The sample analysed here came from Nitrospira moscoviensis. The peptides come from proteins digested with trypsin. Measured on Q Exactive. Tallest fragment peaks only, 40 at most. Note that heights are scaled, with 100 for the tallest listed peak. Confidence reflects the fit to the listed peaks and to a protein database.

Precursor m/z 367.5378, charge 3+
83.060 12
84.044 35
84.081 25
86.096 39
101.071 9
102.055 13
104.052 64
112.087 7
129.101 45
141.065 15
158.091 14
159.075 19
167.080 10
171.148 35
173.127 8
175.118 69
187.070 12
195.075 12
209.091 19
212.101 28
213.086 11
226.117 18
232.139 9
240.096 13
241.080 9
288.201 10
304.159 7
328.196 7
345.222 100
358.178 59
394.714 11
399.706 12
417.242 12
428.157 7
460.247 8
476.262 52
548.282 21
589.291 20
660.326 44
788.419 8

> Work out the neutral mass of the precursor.
1099.592 Da = 3 × (m/z − 1.00728).

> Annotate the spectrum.
175.12 y1; 232.14 y2; 345.22 y3; 460.25 y4; 589.29 y5; 660.33 y6; 788.42 y7; 394.71 y7^2+; 158.09 y1-17; 328.20 y3-17; 171.15 a2; 84.04 E-18 immonium; 84.08 K-17 immonium; 86.10 L/I immonium; 102.06 E immonium; 112.09 R-17 immonium

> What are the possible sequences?
VVNKAEDLGR
Reliability: high, 99%
Also possible: none close

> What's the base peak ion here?
Assignment for m/z 345.222: y3, i.e. the last 3 residues (LGR), charge 1+.

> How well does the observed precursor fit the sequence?
The theoretical m/z is 367.5401, which gives an error of -6.3 ppm.